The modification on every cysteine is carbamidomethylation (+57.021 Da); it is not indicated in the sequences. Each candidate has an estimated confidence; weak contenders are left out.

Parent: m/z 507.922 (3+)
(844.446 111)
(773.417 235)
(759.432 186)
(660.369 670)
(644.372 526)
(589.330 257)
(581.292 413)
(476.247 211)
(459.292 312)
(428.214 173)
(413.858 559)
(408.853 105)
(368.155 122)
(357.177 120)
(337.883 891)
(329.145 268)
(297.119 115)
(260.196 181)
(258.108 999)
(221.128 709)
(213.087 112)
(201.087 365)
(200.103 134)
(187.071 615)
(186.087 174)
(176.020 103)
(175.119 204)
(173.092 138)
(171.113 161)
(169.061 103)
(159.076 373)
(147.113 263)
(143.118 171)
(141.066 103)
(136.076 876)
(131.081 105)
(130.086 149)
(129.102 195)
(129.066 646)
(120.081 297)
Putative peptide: GAEAVYSAEGQAQIK 99%
Mods: none
Chemical formula: C65H104N18O24
Theoretical neutral mass: 1520.7471 Da
Protein: LL-diaminopimelate aminotransferase (dapL, Q31PY6)
Location: 301-315
Organism: Synechococcus elongatus
Stretches of unproven order: G1-A2, Y6-S7, G10-Q11, A12-Q13
Interpreted peaks: b3 at 258.108, imm(Y) at 136.076, b2 at 129.066, y6 at 644.372, y4 at 459.292, b4 at 329.145, y1 at 147.113, y7 at 773.417, y1-H2O at 129.102, y2 at 260.196, b5 at 428.214, y1-NH3 at 130.086, y8 at 844.446

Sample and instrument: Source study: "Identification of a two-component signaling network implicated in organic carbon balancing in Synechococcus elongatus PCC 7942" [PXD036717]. Organism(s): Synechococcus elongatus PCC 7942 = FACHB-805. The study looks for two-component signaling proteins in Synechococcus elongatus PCC 7942 that may sense sugar or energy status, using a strain engineered to export sucrose (CscB-SPS). Proximity labeling with APEX2 fused to RpaA, CikB, ManS or NblS mapped the protein interactors of each factor against the parent strain without the fusion. The runs here are combined search outputs for each bait-versus-control comparison. APEX2 proximity labeling with biotin phenol and H2O2, streptavidin enrichment, SDS-PAGE, in-gel trypsin digestion; nanoLC C18 with Easy-nLC 1000, Q Exactive, top-15 DDA with HCD. Conditions of this sample: strain: PCC 7942; material: cells; genotype: sucrose export strain (CscB-SPS); extract: streptavidin-enriched biotinylated proteins; comparison: RpaA-APEX2 bait versus parent strain without fusion. Digestion of the proteins employed trypsin. Acquisition was done on Q Exactive. Note that fragments of known charge are reported as if singly charged.